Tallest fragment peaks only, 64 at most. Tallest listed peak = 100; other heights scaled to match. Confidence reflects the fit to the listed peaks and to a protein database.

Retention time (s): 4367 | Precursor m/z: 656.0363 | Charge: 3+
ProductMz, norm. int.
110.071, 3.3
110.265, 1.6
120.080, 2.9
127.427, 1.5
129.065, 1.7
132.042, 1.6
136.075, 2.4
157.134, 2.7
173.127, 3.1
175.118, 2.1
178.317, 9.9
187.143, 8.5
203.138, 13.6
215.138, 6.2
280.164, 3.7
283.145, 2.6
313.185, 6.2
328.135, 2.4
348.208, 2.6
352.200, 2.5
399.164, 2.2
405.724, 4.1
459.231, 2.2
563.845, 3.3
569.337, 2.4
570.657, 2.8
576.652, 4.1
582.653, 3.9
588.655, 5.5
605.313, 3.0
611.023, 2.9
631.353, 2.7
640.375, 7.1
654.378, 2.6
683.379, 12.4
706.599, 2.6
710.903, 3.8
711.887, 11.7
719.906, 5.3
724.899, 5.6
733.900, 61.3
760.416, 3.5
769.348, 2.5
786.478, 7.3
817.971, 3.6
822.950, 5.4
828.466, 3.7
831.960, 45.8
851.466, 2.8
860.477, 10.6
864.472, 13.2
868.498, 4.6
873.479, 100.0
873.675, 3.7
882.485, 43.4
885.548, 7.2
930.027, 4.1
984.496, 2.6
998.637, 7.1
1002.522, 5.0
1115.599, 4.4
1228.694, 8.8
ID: DRVVVATSSSLLHTPVTLA
Confidence in the match: 99%
Runners-up: none in contention
Formula: C86H148N24O28 | Precursor error: -1.2 ppm | Bond coverage: 10 of 18 | Specificity: one end was not made by the enzyme
What each peak is: b17-H2O++ at 873.48, b14++ at 733.90, b16++ at 831.96, b17++ at 882.49, y2 at 203.14, b13++ at 683.38, b12 at 1228.69, internal TL-CO at 187.14, b6 at 640.38, internal TL at 215.14, b14-H2O++ at 724.90, b16-H2O++ at 822.95, b10 at 1002.52, b11 at 1115.60, b8-H2O++ at 405.72, b18-H2O++ at 930.03, b8 at 828.47, imm(H) at 110.07, b10-H2O at 984.50, internal LHT at 352.20, b5 at 569.34

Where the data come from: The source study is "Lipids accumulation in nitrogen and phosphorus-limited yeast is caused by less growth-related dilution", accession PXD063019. The study covers Yarrowia lipolytica and Rhodotorula toruloides. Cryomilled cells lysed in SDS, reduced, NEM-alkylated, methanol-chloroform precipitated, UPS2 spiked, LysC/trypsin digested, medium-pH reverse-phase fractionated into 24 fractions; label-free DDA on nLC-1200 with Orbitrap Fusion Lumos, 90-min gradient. Conditions of this sample: strain: IFO0880; material: cells; method: label-free data-dependent acquisition, Orbitrap Fusion Lumos. Digestion of the proteins employed trypsin. Fragmentation: HCD.